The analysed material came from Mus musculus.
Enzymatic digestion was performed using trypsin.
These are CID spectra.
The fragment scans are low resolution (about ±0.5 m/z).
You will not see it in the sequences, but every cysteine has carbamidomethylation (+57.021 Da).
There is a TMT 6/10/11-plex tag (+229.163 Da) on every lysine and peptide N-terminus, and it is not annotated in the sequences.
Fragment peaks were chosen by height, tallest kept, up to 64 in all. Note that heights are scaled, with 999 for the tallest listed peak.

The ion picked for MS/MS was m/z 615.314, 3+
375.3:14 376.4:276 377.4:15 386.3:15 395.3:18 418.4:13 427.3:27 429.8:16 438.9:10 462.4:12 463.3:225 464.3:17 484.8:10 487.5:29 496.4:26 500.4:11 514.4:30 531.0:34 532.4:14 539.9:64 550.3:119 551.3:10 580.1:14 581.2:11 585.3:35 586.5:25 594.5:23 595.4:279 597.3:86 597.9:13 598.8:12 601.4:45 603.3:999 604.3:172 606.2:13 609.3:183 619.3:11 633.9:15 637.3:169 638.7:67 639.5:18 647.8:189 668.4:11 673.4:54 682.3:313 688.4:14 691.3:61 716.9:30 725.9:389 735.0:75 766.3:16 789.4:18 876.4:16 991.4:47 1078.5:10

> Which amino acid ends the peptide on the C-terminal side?
K, lysine.

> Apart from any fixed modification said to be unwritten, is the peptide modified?
No reportable modification.

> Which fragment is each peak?
376.4 -> y1 +K, 463.3 -> y2 +S, 550.3 -> y3 +S, 637.3 -> y4 +S, 427.3 -> y6^2 +SE, 991.4 -> b8, 496.4 -> b8^2, 539.9 -> b9^2 +S, 647.8 -> b11^2 +ES, 691.3 -> b12^2 +S, 735.0 -> b13^2 +S, 531.0 -> b9-H2O^2, 595.4 -> b10-H2O^2, 682.3 -> b12-H2O^2, 725.9 -> b13-H2O^2, 609.3 -> p-H2O^3, 377.4 -> y1+i, 464.3 -> y2+i, 551.3 -> y3+i

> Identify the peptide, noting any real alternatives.
GVTSNTSDSESSSK (prob. 99%)

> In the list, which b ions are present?
b8, b9, b11, b12 and b13.

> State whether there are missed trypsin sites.
None were missed.